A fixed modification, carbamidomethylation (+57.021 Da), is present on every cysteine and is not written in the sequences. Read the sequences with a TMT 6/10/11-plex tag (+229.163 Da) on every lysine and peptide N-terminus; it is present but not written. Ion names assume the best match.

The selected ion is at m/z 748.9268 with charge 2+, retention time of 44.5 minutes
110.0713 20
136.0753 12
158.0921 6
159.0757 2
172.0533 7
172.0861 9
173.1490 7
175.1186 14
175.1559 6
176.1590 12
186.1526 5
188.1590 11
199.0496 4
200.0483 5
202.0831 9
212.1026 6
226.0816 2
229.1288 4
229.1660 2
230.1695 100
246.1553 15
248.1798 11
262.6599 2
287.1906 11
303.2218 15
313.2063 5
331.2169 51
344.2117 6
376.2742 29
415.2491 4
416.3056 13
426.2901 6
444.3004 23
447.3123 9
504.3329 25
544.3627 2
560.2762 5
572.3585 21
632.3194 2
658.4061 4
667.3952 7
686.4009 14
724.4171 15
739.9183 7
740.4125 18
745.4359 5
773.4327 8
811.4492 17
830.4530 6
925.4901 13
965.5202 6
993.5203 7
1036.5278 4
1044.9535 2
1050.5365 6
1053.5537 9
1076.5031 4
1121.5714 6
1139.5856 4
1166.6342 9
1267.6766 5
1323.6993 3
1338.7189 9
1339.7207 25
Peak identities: 376.27 y1, 447.31 y2, 504.33 y3, 667.40 y4, 724.42 y5, 811.45 y6, 925.49 y7, 1053.55 y8, 1166.63 y9, 331.22 b1, 444.30 b2, 572.36 b3, 686.40 b4, 773.43 b5, 830.45 b6, 993.52 b7, 1050.54 b8, 1121.57 b9, 1036.53 y8-NH3, 426.29 b2-H2O, 303.22 a1, 416.31 a2, 544.36 a3, 658.41 a4, 745.44 a5, 965.52 a7, 739.92 p-H2O++, 740.41 p-NH3++, 202.08 int(NS), 136.08 imm. Y, 230.17 cleaved tag
Putative peptide: TIQNSGYGAK (almost certain, 99%)
Modifications: only the fixed ones; Intensity explained: 67%; Bonds covered: 9 of 9; From protein: E3 ubiquitin-protein ligase MYCBP2 (Mycbp2, Q7TPH6); Position in protein: 2070-2079; Residues whose order the peaks leave open: none

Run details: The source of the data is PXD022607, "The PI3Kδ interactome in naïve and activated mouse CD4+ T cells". The material is from Mus musculus. The sample: material: CD4+ T cell blasts; extract: streptavidin affinity purification; mixed: p110δ-AviTag vs control pull-down, unstimulated vs TCR-stimulated. Proteolytic enzyme: trypsin. Setup: Q Exactive Plus, HCD.